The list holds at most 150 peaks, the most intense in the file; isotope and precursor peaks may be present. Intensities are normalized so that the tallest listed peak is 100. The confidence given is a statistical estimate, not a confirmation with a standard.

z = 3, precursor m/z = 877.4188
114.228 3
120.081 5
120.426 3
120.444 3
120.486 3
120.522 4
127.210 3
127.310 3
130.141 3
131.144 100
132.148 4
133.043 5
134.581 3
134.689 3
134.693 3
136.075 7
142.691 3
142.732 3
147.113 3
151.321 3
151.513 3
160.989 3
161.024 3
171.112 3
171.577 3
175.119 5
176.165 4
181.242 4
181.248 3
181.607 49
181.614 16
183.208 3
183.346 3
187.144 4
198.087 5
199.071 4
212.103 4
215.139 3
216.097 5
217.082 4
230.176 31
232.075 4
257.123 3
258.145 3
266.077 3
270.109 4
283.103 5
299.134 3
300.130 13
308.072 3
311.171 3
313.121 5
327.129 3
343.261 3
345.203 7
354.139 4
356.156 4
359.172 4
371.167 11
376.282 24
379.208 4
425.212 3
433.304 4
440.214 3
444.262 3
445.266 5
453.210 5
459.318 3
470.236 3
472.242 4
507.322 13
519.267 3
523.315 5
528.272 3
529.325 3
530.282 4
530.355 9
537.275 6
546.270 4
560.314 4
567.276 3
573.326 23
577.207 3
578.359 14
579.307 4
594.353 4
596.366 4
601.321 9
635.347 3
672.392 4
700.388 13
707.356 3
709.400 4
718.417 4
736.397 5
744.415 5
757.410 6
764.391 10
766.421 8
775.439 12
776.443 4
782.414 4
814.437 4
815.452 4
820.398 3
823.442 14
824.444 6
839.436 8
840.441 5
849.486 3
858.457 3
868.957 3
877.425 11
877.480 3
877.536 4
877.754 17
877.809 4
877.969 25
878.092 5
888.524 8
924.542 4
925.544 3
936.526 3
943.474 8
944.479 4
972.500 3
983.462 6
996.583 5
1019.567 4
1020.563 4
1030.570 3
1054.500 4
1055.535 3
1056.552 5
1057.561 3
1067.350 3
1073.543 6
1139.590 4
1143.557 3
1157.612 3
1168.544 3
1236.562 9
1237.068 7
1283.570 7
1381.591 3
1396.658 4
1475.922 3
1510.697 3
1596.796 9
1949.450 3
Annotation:
y1 +K[+229.1629] 376.282
y2 +M 507.322
y3 +A 578.359
y4 +M 709.400
y5 +G 766.421
y6 +G 823.442
y7 +L 936.526
y22 3+ 820.398
b3 +NGQ 300.130
b4 +A 371.167
b5 +V 470.236
y8-CH4SO 1019.567
b3-NH3 283.103
b4-NH3 354.139
b5-NH3 453.210
precursor 3+ 877.425
imm(C(cam)) 133.043
tag reporter 130.141
tag reporter 131.144
tag reporter isotope 132.148
y6 isotope 824.444
precursor 3+ isotope 877.754
precursor 3+ 2nd isotope 878.092
y8-CH4SO isotope 1020.563
Best candidate: NGQAVGTNTIGSSEAC[+57.0215]M[+15.9949]LGGMAMK[+229.1629] 90%
Mass error: +6.6 ppm | Backbone bonds with an ion: 11 of 23 | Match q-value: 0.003 | Neutral mass: 2629.235 Da | Residues the ladder does not order: N1-G2, G6-M17

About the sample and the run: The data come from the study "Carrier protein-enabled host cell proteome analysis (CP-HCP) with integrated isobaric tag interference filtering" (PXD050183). The sample under study is from Escherichia coli. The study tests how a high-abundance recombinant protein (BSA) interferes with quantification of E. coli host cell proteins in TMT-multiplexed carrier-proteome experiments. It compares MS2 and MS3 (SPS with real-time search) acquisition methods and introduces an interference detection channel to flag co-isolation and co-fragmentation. The sample: strain: DH5-alpha; material: cell lysate digest; medium: LB broth. The protease used was trypsin. The mass spectrometer used was Orbitrap Fusion, with HCD as the fragmentation method.